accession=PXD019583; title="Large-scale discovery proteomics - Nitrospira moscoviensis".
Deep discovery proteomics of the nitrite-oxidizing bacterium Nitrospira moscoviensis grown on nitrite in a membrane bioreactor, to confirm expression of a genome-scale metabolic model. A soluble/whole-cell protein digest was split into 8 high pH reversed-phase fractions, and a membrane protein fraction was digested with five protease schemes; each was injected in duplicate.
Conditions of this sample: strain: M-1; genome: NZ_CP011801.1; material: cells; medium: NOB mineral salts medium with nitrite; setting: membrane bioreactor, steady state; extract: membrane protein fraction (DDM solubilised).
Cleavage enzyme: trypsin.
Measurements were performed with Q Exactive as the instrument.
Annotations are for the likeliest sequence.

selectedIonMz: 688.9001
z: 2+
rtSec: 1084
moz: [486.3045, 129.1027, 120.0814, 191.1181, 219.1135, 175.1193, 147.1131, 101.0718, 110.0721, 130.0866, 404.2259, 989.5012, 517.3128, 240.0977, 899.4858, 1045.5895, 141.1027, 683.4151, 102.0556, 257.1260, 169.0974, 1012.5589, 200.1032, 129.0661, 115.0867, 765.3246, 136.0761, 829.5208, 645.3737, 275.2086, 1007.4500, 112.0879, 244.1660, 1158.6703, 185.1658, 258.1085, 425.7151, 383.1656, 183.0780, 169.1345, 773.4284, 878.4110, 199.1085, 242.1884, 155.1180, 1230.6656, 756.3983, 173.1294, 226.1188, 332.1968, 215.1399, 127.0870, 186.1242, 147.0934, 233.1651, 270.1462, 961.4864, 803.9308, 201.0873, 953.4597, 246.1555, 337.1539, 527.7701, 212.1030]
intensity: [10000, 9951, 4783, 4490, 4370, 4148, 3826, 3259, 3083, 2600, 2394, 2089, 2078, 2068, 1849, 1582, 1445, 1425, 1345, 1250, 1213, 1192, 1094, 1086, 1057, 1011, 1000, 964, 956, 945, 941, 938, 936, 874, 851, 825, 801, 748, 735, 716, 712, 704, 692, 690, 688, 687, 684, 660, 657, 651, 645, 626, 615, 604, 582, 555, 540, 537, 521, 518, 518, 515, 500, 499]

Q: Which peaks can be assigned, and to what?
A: imm E (102.0556) | imm R-17 (112.0879) | imm F (120.0814) | y1-18 (129.1027) | y1-17 (130.0866) | y1 (147.1131) | a2 (191.1181) | b2 (219.1135) | y2 (275.2086) | b3 (332.1968) | y7 (829.5208) | b9 (989.5012) | y9 (1045.5895) | y10 (1158.6703) | b11 (1230.6656)

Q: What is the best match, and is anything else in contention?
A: AFITDVRGELKK (confidence 99%)